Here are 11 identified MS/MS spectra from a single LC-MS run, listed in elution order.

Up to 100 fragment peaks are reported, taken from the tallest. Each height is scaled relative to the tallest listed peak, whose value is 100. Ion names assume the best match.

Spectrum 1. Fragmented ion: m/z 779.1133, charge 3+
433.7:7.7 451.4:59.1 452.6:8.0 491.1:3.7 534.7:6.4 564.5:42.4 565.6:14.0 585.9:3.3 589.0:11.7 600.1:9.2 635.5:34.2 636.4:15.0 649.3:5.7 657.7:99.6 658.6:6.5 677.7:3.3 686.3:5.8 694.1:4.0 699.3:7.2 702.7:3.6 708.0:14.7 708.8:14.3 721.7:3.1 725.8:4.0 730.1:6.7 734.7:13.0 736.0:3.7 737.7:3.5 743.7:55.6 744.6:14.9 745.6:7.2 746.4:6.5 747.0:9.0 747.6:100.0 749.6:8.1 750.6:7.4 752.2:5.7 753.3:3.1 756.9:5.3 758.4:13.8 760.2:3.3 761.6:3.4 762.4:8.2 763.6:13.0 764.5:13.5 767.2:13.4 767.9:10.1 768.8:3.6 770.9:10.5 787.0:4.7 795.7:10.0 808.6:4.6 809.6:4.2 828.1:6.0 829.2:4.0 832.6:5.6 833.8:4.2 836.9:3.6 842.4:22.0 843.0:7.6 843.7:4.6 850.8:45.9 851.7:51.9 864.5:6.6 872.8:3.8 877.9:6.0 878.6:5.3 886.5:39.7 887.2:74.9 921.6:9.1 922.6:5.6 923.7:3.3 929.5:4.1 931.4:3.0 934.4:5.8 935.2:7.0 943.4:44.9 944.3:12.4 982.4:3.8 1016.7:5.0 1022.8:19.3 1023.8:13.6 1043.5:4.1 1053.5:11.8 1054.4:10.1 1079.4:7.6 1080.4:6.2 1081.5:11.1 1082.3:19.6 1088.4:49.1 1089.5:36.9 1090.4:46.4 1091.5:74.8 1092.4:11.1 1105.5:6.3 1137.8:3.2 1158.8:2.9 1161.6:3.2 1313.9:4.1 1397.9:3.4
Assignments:
y1 451.4
y2 564.5
y3 635.5
y4 763.6
y5 850.8
y6 921.6
y7 1022.8
y8 1137.8
b1 737.7
b5^2+ 600.1
b6 1313.9
b6^2+ 657.7
b7^2+ 708.0
b8^2+ 743.7
b9^2+ 787.0
b11^2+ 886.5
b12^2+ 943.4
y1 iso1 452.6
y2 iso1 565.6
y3 iso1 636.4
y6 iso1 922.6
y7 iso1 1023.8
First choice: (+304.21)-K(+304.21)ENSMDTASQAIK(+304.21) - high

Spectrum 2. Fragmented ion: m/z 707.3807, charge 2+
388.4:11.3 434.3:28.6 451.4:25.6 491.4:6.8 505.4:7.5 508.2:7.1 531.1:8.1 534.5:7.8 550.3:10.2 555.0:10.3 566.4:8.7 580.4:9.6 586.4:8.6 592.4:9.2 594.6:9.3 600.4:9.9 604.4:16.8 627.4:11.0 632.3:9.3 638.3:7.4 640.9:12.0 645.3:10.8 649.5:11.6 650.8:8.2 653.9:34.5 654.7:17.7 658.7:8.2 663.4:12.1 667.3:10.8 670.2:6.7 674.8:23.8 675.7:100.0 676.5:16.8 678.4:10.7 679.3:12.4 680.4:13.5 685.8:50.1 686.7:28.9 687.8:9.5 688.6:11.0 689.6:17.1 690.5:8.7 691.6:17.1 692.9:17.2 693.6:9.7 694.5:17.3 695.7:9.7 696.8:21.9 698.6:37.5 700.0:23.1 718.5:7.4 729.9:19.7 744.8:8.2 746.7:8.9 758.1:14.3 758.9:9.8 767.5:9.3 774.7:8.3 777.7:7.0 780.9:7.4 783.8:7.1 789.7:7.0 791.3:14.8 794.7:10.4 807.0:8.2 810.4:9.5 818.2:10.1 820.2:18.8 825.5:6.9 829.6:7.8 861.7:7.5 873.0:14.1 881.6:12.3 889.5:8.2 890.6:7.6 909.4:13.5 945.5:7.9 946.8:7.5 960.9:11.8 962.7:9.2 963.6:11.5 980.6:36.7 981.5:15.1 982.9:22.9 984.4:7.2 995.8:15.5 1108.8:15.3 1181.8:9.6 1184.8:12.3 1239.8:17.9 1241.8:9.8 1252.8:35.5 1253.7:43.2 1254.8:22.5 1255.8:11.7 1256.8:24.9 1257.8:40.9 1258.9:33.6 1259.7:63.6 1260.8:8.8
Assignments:
y6 810.4
y7 909.4
y8 980.6
b1 434.3
b2 505.4
b3 604.4
b4 767.5
b5 881.6
b7 1108.8
b8 1239.8
b3-H2O 586.4
precursor-H2O^2+ 698.6
y8 iso1 981.5
First choice: (+304.21)-EAVYNNIMR - fairly high

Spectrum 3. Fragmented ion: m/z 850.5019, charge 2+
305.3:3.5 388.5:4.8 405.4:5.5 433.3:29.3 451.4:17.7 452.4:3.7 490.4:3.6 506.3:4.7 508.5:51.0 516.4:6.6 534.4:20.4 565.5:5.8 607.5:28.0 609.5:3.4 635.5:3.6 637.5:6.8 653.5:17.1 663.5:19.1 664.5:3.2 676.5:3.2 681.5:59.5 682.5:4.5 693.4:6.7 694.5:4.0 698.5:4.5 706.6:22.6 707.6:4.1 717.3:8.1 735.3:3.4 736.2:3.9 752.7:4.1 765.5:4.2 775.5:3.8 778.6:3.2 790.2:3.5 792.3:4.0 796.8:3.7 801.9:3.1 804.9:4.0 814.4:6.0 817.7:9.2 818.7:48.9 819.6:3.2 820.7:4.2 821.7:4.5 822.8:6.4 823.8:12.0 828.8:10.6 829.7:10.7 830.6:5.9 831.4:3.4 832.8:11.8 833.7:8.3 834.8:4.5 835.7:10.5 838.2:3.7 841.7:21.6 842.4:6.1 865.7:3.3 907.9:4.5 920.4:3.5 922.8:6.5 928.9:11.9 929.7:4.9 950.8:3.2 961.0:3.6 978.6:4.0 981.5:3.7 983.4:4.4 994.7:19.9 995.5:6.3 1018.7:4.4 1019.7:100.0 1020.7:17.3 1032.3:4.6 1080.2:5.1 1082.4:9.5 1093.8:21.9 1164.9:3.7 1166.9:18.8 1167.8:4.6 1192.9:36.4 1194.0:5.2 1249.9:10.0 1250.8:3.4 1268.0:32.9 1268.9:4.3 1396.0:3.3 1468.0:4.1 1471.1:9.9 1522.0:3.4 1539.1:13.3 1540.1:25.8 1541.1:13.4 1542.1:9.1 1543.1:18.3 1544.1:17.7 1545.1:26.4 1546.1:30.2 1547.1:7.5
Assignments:
y1 451.4
y2 508.5
y3 607.5
y4 706.6
y5 835.7
y6 922.8
y7 1019.7
y8 1166.9
y9 1268.0
b1 433.3
b2 534.4
b3 681.5
b4 778.6
b5 865.7
b6 994.7
b7 1093.8
b8 1192.9
b9 1249.9
y5-H2O 817.7
y5-NH3 818.7
b2-H2O 516.4
b3-H2O 663.5
a1 405.4
a3 653.5
precursor-H2O^2+ 841.7
y1 iso1 452.4
b3 iso1 682.5
y4 iso1 707.6
y5-NH3 iso1 819.6
b6 iso1 995.5
y7 iso1 1020.7
y8 iso1 1167.8
b8 iso1 1194.0
y9 iso1 1268.9
First choice: (+304.21)-QTFPSEVVGK(+304.21) - high

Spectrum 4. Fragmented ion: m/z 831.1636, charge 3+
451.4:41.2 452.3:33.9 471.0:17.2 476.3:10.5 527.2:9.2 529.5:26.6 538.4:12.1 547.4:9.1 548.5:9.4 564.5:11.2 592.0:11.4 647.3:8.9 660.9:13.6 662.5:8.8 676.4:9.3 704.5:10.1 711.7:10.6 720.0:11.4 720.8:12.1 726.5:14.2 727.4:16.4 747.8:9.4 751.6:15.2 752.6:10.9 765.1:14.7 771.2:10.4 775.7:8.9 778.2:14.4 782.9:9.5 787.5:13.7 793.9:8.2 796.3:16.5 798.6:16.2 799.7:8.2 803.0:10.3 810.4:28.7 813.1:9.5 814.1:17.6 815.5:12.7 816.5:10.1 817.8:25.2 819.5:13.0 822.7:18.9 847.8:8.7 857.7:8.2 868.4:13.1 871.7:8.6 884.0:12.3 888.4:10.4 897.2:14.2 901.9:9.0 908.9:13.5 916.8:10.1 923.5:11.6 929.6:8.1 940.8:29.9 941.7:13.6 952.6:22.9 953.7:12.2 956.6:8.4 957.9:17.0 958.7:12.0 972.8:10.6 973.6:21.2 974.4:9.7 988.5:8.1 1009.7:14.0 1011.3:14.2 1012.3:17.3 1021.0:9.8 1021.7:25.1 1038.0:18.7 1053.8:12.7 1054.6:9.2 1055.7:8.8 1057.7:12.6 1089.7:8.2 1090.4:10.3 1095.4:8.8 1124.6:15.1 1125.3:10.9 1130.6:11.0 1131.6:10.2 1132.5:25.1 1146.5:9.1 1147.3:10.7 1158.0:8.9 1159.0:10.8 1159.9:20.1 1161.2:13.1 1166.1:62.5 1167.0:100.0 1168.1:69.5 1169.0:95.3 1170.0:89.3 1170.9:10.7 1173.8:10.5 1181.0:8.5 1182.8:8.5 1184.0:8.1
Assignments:
y1 451.4
y3 940.8
y4 1053.8
y5 1182.8
y10^2+ 908.9
b2 547.4
b3 676.4
b5 952.6
y7^2+ or b9^2+ 720.0
y3 iso1 941.7
b5 iso1 953.7
y4 iso1 1054.6
First choice: (+304.21)-LEEYLTQQEIGK(+304.21)K(+304.21) - high

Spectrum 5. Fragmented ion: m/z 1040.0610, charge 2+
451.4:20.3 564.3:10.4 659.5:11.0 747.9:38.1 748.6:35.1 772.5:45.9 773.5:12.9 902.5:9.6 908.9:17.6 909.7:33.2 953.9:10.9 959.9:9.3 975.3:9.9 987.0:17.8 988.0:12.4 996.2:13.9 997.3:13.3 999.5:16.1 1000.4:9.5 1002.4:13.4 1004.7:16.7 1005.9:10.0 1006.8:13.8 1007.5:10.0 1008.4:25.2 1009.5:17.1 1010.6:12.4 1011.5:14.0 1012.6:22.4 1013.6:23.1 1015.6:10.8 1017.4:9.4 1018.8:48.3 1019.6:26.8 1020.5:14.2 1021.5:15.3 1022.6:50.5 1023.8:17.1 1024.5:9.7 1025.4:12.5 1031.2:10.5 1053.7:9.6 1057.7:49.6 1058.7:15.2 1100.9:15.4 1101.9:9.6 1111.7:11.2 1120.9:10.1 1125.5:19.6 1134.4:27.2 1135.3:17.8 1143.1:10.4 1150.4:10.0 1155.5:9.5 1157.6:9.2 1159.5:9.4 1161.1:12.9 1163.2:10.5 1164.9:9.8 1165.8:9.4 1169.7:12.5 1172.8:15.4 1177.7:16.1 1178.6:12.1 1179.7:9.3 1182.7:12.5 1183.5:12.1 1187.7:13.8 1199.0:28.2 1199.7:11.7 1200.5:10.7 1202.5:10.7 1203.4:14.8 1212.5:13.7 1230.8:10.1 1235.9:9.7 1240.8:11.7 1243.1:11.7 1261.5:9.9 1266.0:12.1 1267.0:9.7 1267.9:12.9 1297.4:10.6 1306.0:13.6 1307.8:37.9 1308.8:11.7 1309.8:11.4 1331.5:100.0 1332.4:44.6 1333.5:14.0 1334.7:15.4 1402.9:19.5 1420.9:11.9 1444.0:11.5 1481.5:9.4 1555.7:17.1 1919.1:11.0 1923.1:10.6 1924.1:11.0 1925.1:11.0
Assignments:
y6 772.5
y9 1057.7
y10 1172.8
b3 564.3
b7 1022.6
b10 1307.8
b11 1420.9
b7-H2O 1004.7
b4-H2O or y5 659.5
y12 or b11-H2O 1402.9
precursor-H2O^2+ 1031.2
y6 iso1 773.5
b7 iso1 1023.8
y9 iso1 1058.7
b10 iso1 1308.8
First choice: (+304.21)-TGTLTEDGLDLWGIQR - fairly high

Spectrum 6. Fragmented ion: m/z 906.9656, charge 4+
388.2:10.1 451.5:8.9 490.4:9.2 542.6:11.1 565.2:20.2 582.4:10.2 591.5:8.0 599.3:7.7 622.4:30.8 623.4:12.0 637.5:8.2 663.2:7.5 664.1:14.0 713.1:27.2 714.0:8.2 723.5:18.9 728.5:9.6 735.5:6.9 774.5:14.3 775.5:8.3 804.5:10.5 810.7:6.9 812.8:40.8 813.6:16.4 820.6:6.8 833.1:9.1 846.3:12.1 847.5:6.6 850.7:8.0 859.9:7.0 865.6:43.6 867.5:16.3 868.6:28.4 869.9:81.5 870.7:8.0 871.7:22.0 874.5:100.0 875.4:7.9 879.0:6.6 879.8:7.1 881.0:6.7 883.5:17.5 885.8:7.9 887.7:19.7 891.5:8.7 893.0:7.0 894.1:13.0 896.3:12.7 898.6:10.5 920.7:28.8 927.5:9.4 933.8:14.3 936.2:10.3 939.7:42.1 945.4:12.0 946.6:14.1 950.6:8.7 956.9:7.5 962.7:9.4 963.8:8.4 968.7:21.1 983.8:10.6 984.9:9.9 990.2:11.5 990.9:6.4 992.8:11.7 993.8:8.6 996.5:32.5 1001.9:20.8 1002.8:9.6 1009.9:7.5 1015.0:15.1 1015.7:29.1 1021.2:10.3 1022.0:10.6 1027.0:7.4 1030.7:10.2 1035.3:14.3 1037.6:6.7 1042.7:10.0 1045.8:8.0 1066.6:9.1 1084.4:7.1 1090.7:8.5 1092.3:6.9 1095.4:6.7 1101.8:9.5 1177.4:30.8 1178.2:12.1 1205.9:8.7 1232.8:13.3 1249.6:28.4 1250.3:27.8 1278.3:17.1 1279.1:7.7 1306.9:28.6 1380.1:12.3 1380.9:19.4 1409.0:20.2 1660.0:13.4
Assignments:
y3 622.4
y4 723.5
y6 867.5
y15^2+ 887.7
y16^2+ 945.4
b3 728.5
b17^2+ 1177.4
b19^2+ 1249.6
b22^2+ 1380.1
y7-H2O 996.5
y2 or b2 565.2
y3 iso1 623.4
First choice: (+304.21)-IFYPEIEEVQALDDTERGSGGFGSTGK(+304.21)N - high

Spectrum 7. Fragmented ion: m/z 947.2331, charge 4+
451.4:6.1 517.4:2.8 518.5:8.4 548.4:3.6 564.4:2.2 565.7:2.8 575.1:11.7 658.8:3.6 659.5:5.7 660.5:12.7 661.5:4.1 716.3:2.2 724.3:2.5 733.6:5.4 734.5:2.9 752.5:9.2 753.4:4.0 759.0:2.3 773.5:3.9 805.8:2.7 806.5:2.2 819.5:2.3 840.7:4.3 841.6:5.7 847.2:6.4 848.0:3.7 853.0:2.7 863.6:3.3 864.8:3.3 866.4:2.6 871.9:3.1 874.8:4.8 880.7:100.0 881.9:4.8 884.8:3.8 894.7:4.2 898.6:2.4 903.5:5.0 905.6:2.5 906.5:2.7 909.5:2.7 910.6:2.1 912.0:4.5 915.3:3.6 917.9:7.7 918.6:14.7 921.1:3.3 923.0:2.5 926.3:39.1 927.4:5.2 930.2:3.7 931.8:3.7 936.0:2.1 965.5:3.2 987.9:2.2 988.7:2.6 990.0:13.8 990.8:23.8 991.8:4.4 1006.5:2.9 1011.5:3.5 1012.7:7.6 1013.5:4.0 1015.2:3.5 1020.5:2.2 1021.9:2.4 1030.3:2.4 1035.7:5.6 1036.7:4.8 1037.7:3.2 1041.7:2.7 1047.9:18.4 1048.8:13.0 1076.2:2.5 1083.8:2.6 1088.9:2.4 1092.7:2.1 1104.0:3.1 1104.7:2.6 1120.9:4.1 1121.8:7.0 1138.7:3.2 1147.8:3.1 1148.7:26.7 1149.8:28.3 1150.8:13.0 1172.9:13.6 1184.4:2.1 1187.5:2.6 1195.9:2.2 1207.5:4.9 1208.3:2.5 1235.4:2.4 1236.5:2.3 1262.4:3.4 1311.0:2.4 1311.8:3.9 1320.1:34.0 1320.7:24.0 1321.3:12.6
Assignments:
y15^2+ 990.0
y15^3+ 660.5
y16^2+ 1047.9
y18^2+ 1149.8
y21^2+ 1320.1
b5 752.5
b7^2+ 518.5
b8 1148.7
b8^2+ 575.1
b5 iso1 753.4
First choice: (+304.21)-SVSSSPWLPQDGFDPSDYAEPMDAVVK(+304.21)PR - high

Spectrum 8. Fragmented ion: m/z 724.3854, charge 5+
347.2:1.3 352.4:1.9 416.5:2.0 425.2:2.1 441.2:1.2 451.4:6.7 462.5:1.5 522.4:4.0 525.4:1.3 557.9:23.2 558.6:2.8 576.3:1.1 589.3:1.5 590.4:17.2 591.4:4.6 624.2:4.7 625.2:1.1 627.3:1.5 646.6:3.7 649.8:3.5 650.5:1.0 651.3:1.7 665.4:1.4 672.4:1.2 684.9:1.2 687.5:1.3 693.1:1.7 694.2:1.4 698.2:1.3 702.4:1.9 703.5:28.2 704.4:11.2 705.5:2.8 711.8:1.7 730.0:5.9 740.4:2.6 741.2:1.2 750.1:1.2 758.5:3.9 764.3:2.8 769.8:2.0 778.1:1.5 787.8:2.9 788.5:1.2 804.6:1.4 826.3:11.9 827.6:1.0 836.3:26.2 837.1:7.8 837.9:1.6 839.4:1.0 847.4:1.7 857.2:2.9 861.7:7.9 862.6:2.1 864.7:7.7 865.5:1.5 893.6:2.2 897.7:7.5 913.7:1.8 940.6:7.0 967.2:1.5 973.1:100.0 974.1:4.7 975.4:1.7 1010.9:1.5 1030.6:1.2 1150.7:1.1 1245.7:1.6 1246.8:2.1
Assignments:
y3 425.2
y7 1246.8
y11^2+ 836.3
y12^2+ 893.6
b3 590.4
b4 703.5
y17^3+ or b12-H2O^2+ 826.3
b3 iso1 591.4
b4 iso1 704.4
First choice: (+304.21)-GLDIPEVDWIVQYDPPDDPK(+304.21)EYIHR - fairly high

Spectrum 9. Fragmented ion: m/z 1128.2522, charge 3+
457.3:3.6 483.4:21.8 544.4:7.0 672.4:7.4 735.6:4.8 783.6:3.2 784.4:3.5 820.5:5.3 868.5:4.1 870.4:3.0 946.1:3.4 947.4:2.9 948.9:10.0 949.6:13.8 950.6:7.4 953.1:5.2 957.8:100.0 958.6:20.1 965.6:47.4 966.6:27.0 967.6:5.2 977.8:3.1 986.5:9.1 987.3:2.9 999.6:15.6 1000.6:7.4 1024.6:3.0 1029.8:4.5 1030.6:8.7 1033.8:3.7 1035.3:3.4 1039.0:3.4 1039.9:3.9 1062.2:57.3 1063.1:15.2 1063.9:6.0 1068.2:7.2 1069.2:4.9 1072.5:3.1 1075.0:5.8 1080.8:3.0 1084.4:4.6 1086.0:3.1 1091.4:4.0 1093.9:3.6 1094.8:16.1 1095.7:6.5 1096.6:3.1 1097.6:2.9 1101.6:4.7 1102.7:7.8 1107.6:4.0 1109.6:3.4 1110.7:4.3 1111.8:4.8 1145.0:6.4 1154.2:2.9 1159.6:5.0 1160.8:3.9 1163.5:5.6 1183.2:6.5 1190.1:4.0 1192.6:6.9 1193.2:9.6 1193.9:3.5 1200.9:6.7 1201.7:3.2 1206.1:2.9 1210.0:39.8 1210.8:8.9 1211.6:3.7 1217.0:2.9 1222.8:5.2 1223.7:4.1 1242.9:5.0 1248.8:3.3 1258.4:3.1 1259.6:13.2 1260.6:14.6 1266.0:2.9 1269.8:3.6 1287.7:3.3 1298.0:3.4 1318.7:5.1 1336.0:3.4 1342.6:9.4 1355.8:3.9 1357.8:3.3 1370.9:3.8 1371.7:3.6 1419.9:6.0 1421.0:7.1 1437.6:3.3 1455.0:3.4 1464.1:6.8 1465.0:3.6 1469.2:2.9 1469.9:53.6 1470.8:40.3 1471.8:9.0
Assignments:
y5 457.3
y6 544.4
y7 672.4
y9 868.5
y10 965.6
y10^2+ 483.4
y11 1094.8
y19^2+ 957.8
y21^2+ 1062.2
b4 870.4
b5 999.6
b7 1259.6
b9 1469.9
b18^2+ 1210.0
y19-H2O^2+ 948.9
y10 iso1 966.6
b5 iso1 1000.6
y11 iso1 1095.7
b9 iso1 1470.8
First choice: (+304.21)-EYWSEPYPLPPPTSVLQEPPVQSPGAGR - high

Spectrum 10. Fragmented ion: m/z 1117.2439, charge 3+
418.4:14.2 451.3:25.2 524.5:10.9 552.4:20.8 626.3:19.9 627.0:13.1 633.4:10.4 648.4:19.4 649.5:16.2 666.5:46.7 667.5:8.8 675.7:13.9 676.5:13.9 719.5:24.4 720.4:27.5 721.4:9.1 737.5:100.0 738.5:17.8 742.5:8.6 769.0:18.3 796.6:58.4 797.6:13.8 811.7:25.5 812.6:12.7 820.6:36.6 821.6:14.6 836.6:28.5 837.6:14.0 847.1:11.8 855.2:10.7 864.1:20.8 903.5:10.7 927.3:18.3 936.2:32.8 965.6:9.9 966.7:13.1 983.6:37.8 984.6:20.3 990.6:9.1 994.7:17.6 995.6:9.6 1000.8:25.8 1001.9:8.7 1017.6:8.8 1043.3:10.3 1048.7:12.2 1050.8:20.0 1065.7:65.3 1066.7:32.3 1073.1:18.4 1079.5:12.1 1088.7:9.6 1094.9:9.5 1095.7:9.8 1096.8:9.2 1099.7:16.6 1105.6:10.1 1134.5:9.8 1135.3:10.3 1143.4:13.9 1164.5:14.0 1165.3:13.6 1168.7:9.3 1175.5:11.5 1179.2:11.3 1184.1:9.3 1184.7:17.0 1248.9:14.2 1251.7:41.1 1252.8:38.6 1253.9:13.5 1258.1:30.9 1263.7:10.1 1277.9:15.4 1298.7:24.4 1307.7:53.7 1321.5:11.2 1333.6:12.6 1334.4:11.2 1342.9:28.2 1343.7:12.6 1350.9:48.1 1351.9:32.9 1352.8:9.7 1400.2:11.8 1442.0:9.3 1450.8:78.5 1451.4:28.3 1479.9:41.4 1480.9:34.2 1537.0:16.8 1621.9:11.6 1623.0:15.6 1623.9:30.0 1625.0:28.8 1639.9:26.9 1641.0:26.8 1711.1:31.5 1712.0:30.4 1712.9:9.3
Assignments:
y1 451.3
y2 552.4
y3 666.5
y4 737.5
y5 836.6
y6 983.6
y12 1639.9
y12^2+ 820.6
y13^2+ 864.1
y15^2+ 936.2
y16^2+ 1000.8
y18^2+ 1143.4
y21^2+ 1277.9
b1 418.4
b3 633.4
b4 796.6
b6 994.7
b7 1065.7
b8 1251.7
b9 1350.9
b10 1479.9
b11 1537.0
b12 1623.9
b13 1711.1
b19^2+ 1184.1
b20^2+ 1258.1
b22^2+ 1342.9
y7-NH3 1095.7
b7-NH3 1048.7
b13-H2O^2+ 847.1
y3 iso1 667.5
y4 iso1 738.5
b4 iso1 797.6
y5 iso1 837.6
y6 iso1 984.6
b6 iso1 995.6
b7 iso1 1066.7
b8 iso1 1252.8
b9 iso1 1351.9
b10 iso1 1480.9
b12 iso1 1625.0
y12 iso1 1641.0
b13 iso1 1712.0
First choice: (+304.21)-ITNYPTAWVEGSSPDSDLEFVANTK(+304.21) - high

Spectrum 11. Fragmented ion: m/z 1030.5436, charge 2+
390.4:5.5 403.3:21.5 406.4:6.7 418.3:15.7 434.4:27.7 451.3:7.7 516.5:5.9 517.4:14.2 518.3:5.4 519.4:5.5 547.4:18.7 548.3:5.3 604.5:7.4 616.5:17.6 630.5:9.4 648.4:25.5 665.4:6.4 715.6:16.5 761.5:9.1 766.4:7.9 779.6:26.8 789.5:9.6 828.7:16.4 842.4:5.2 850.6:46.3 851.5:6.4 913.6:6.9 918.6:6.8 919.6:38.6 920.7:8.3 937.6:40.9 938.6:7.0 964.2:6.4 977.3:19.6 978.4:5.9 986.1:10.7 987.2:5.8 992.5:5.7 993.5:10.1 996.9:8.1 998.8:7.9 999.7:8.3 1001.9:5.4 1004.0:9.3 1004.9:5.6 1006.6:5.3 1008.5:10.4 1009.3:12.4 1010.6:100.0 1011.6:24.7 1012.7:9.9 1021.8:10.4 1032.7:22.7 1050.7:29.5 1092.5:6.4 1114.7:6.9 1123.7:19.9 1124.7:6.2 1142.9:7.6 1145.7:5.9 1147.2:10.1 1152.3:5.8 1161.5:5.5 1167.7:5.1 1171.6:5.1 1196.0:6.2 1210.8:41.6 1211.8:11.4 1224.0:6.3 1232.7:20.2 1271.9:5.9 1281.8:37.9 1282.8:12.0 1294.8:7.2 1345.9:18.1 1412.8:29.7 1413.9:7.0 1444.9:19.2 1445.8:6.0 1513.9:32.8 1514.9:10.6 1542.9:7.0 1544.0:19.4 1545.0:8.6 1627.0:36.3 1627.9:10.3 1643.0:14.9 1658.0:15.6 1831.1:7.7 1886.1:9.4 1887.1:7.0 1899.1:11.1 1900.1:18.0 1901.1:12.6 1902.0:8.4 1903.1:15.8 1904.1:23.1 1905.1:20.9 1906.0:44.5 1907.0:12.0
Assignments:
y3 403.3
y4 518.3
y5 665.4
y6 766.4
y7 913.6
y8 1010.6
y9 1123.7
y10 1210.8
y11 1281.8
y12 1412.8
y13 1513.9
y14 1627.0
b1 434.4
b2 547.4
b3 648.4
b4 779.6
b5 850.6
b6 937.6
b7 1050.7
b9 1294.8
b11 1542.9
b12 1658.0
b14 1886.1
y8-H2O 992.5
y8-NH3 993.5
b3-H2O 630.5
b4-H2O 761.5
b6-H2O 919.6
b7-H2O 1032.7
a1 406.4
a2 519.4
precursor-H2O^2+ 1021.8
b2 iso1 548.3
b5 iso1 851.5
b6-H2O iso1 920.7
b6 iso1 938.6
y8 iso1 1011.6
y9 iso1 1124.7
y10 iso1 1211.8
y11 iso1 1282.8
y12 iso1 1413.9
y13 iso1 1514.9
y14 iso1 1627.9
b14 iso1 1887.1
First choice: (+304.21)-ELTMASLPFTFDVER - high

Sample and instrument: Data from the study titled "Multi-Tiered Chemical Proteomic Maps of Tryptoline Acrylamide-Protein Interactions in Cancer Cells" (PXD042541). This sample is of Homo sapiens origin. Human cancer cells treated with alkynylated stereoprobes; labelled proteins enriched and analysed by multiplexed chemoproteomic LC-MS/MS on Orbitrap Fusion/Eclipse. The sample was digested using trypsin. Which fragmentation method? CID. Fragment masses are of low resolution, good to about 0.5 m/z.